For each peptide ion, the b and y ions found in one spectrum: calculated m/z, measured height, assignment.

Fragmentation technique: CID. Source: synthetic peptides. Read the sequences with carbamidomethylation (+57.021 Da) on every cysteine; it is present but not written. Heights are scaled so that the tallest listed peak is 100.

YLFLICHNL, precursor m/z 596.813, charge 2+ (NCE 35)
246.145 / 3% <y(2)>
272.121 / 1% <y(4)^2>
277.155 / 43% <b(2)>
328.663 / 2% <y(5)^2>
383.204 / 18% <y(3)>
385.205 / 1% <y(6)^2>
424.223 / 44% <b(3)>
458.739 / 24% <y(7)^2>
474.244 / 9% <b(7)^2>
515.281 / 5% <y(8)^2>
531.266 / 44% <b(8)^2>
537.307 / 45% <b(4)>
543.234 / 85% <y(4)>
650.391 / 42% <b(5)>
656.318 / 68% <y(5)>
769.403 / 54% <y(6)>
810.422 / 9% <b(6)>
916.471 / 100% <y(7)>
947.481 / 10% <b(7)>
1029.555 / 3% <y(8)>
1061.524 / 6% <b(8)>

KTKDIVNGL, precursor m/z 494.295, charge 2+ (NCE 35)
189.123 / 21% <y(2)>
230.150 / 11% <b(2)>
237.140 / 1% <b(4)^2>
303.166 / 44% <y(3)>
343.216 / 2% <b(6)^2>
358.245 / 13% <b(3)>
400.237 / 24% <b(7)^2>
402.235 / 9% <y(4)>
428.748 / 28% <b(8)^2>
430.248 / 1% <y(8)^2>
473.272 / 42% <b(4)>
515.319 / 25% <y(5)>
586.356 / 36% <b(5)>
630.346 / 6% <y(6)>
685.424 / 100% <b(6)>
758.441 / 20% <y(7)>
799.467 / 24% <b(7)>
856.489 / 7% <b(8)>
859.488 / 81% <y(8)>

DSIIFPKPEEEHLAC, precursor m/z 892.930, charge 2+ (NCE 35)
250.086 / 1% <y(2)>
316.150 / 8% <b(3)>
363.170 / 2% <y(3)>
401.229 / 2% <b(7)^2>
429.234 / 10% <b(4)>
444.182 / 1% <y(7)^2>
492.708 / 1% <y(8)^2>
500.229 / 4% <y(4)>
514.277 / 1% <b(9)^2>
556.756 / 3% <y(9)^2>
576.303 / 6% <b(5)>
578.798 / 1% <b(10)^2>
605.282 / 8% <y(10)^2>
629.271 / 3% <y(5)>
643.319 / 1% <b(11)^2>
673.356 / 2% <b(6)>
678.816 / 20% <y(11)^2>
711.849 / 91% <b(12)^2>
735.358 / 10% <y(12)^2>
758.314 / 3% <y(6)>
768.391 / 83% <b(13)^2>
791.900 / 3% <y(13)^2>
801.451 / 2% <b(7)>
803.909 / 100% <b(14)^2>
835.416 / 12% <y(14)^2>
898.503 / 1% <b(8)>
984.409 / 20% <y(8)>
1027.546 / 3% <b(9)>
1112.504 / 6% <y(9)>
1156.589 / 7% <b(10)>
1209.557 / 70% <y(10)>
1285.631 / 19% <b(11)>
1356.625 / 24% <y(11)>
1422.690 / 8% <b(12)>
1469.709 / 3% <y(12)>
1535.774 / 2% <b(13)>
1582.793 / 1% <y(13)>
1606.811 / 1% <b(14)>
1669.825 / 1% <y(14)>